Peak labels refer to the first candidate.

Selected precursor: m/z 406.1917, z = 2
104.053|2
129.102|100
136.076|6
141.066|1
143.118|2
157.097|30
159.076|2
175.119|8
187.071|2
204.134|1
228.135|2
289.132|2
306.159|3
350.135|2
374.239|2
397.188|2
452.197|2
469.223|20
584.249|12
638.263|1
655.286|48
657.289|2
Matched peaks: {"y1": 175.119, "y2": 306.159, "y3": 469.223, "y4": 584.249, "y5": 655.286, "b2": 157.097, "b3": 228.135, "y2-NH3": 289.132, "y3-NH3": 452.197, "y5-NH3": 638.263, "a2": 129.102, "p-H2O^2": 397.188, "internal-AD-CO": 159.076, "internal-AD": 187.071, "internal-ADY": 350.135, "Imm-M": 104.053, "Imm-Y": 136.076}
Proposed peptides:
1. GVADYMR (99%)
PTMs: none
Monoisotopic mass: 810.3694 Da
Backbone bonds with an ion: 5 of 6
Protein: BTB/POZ domain-containing protein 17 (Btbd17, Q9DB72)
Taxon: Mus musculus

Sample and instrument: Origin (species): Mus musculus. Digestion: trypsin. For these measurements the instrument was Q Exactive.